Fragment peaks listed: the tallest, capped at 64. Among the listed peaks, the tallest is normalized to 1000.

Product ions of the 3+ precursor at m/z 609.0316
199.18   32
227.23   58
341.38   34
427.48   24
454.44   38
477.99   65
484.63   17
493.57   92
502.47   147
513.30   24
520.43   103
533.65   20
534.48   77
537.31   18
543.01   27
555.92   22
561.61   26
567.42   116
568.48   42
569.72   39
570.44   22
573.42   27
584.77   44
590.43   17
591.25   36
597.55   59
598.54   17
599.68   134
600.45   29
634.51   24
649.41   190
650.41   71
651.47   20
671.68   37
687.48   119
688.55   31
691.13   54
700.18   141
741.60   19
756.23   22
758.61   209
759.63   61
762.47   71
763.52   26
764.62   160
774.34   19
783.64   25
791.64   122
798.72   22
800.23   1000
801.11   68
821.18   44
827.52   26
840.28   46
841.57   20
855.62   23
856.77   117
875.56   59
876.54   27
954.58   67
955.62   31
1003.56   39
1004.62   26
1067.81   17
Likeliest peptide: ILAEGIDKNIANSILIK, firm
Formula: C82H145N21O25
Share of listed intensity explained: 54%
Bonds covered: 12 of 16
Residues whose order the peaks leave open: D7-K8, S13-L15, I16-K17
Explained peaks: 199.18 [a2], 227.23 [b2], 477.99 [b9 2+], 493.57 [y9 2+], 534.48 [b10 2+], 573.42 [y5], 597.55 [b6], 598.54 [b6 M+1], 671.68 [y12 2+], 687.48 [y6], 688.55 [y6 M+1], 700.18 [y13 2+], 758.61 [y7], 759.63 [y7 M+1], 764.62 [y14 2+], 783.64 [b15 2+], 800.23 [y15 2+], 856.77 [y16 2+], 954.58 [b9], 955.62 [b9 M+1]

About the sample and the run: The study covers Bathymodiolus thermophilus and Bathymodiolus azoricus. Recorded for this sample: material: gill tissue. enzyme=trypsin. Fragment tolerance: 0.5 m/z.